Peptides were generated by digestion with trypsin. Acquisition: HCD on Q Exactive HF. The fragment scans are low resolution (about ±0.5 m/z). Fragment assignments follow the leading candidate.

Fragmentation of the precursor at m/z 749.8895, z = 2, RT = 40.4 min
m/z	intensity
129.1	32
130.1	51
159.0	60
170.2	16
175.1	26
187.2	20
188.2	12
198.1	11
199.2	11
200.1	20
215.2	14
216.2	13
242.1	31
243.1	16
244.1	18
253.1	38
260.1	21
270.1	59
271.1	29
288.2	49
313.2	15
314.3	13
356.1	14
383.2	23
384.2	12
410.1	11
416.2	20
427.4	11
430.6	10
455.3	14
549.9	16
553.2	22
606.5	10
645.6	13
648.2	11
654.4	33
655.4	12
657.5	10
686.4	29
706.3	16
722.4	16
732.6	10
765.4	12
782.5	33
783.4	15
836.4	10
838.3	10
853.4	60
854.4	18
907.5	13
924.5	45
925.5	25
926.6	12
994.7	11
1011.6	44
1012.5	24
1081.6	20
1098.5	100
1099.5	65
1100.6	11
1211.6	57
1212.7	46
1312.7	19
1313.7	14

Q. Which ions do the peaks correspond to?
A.
* 175.1 = y(1)
* 260.1 = a(2)
* 270.1 = b(2)-18 or y(2)-18
* 288.2 = y(2)
* 383.2 = b(3)-18
* 416.2 = y(3)
* 427.4 = y(7)(2+)
* 549.9 = y(10)(2+)
* 553.2 = y(4)
* 606.5 = y(11)(2+) or b(11)(2+)
* 654.4 = y(5)
* 655.4 = y(5) isotope
* 765.4 = y(6)-17
* 782.5 = y(6)
* 783.4 = y(6) isotope
* 853.4 = y(7)
* 854.4 = y(7) isotope
* 907.5 = y(8)-17
* 924.5 = y(8)
* 925.5 = y(8) isotope
* 1011.6 = y(9)
* 1012.5 = y(9) isotope
* 1081.6 = y(10)-17
* 1098.5 = y(10)
* 1099.5 = y(10) isotope
* 1211.6 = y(11)
* 1212.7 = y(11) isotope
* 1312.7 = y(12)
* 1313.7 = y(12) isotope

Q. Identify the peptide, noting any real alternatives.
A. WTLSSAAQTHQLR
Posterior probability: 99%

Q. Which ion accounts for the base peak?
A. The ion y(10) gives the peak at m/z 1098.5; it corresponds to the last 10 residues (SSAAQTHQLR), charge 1+.